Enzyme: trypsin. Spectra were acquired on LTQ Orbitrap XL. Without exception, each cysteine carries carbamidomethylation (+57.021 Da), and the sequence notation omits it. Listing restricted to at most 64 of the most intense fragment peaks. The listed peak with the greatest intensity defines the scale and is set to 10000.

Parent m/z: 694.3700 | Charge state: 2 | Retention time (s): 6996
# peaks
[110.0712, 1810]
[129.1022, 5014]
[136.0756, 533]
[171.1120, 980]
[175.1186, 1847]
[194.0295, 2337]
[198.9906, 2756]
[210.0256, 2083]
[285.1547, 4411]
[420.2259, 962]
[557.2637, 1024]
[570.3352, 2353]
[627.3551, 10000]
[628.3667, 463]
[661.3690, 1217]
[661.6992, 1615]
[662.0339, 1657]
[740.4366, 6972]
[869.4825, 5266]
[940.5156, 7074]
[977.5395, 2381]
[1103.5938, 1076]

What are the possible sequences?
LGNYAELGPQVAR, probability 99%

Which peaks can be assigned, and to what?
m/z 136.08: Imm-Y
m/z 171.11: b2
m/z 175.12: y1
m/z 285.15: b3
m/z 570.34: y5
m/z 627.36: y6
m/z 740.44: y7
m/z 869.48: y8
m/z 940.52: y9
m/z 1103.59: y10

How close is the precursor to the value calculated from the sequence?
theoretical_mz=694.3701; error=-0.1 ppm.

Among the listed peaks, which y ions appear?
y1, y5, y6, y7, y8, y9 and y10.